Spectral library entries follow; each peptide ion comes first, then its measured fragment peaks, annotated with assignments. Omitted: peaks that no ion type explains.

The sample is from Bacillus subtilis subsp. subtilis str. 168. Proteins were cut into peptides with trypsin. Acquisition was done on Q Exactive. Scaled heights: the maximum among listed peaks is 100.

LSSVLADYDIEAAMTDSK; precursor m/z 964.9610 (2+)
129.103	32	y1-18
130.086	15	y1-17
136.076	13	imm Y
147.113	17	y1
159.113	16	int. SV-28
173.129	16	a2
183.113	19	b2-18
187.107	20	int. SV
201.088	7	int. EA
201.124	32	b2
213.160	10	int. VL
229.119	8	int. DI
234.146	22	y2
256.130	20	int. SSV-18
270.146	100	b3-18
274.140	20	int. SSV
288.154	19	b3
300.155	20	int. LAD
359.230	24	a4
369.214	49	b4-18
387.225	31	b4
450.221	24	y4
581.257	29	y5
652.298	27	y6
723.329	22	y7
852.385	22	y8
1080.494	29	y10
1243.556	30	y11
1340.559	10	y12-18
1358.588	65	y12
1429.623	82	y13
1542.694	50	y14
Confidence: secure, 99%

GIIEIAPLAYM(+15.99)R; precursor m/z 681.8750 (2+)
102.055	34	imm E
136.076	49	imm Y
143.118	100	a2
171.113	60	b2
175.119	48	y1
284.196	71	b3
413.241	77	b4
702.388	65	y6-64
766.390	94	y6
773.428	44	y7-64
837.434	25	y7
950.508	21	y8
Confidence: secure, 99%

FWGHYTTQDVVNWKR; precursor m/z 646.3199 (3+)
101.072	8	imm Q
110.072	17	imm H
120.081	100	imm F
136.076	12	imm Y
159.092	16	imm W
167.093	8	int. GH-28
175.119	37	y1
187.108	14	int. DV-28
195.088	21	int. GH
215.102	13	int. DV
244.093	4	int. QD
303.215	6	y2
306.161	24	a2
334.156	9	b2
358.152	11	int. GHY
489.291	12	y3
500.242	5	a4
528.237	7	b4
568.744	10	b9^2+
586.312	6	y4-17
603.337	57	y4
685.376	5	y5-17
702.405	65	y5
801.482	10	y6
802.400	5	y13^2+
916.501	24	y7
1044.559	7	y8
1136.487	25	b9
1246.644	9	y10
Confidence: secure, 99%